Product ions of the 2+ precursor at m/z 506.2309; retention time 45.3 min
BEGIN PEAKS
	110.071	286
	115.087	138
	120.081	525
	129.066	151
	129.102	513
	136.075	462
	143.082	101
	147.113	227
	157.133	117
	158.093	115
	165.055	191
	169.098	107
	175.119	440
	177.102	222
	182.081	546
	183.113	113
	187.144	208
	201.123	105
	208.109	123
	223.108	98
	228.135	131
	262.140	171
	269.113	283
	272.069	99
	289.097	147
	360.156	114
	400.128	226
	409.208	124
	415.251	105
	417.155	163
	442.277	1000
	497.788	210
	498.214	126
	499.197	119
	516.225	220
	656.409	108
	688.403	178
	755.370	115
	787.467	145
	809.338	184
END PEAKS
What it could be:
1. QC[Carbamidomethyl]QVQVSY [0.99]
Precursor error: -1.9 ppm
Bonds covered: 5 of 7
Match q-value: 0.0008
Protein: S-adenosylmethionine synthase (metK, Q1LS34)
Species: Cupriavidus metallidurans
Observed mass: 1010.447 Da
Stretches of unproven order: Q1-C2, Q5-V6
Peak annotations:
* 182.081 = y1
* 269.113 = y2
* 289.097 = b2
* 417.155 = b3
* 516.225 = b4
* 272.069 = b2-17
* 400.128 = b3-17
* 498.214 = b4-18
* 499.197 = b4-17
* 136.075 = imm. Y

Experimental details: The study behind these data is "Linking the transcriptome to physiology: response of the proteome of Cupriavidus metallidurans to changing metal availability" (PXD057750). The biological material was derived from Cupriavidus metallidurans CH34. Protease for the digest: trypsin. Acquired on Orbitrap Exploris 480 with HCD.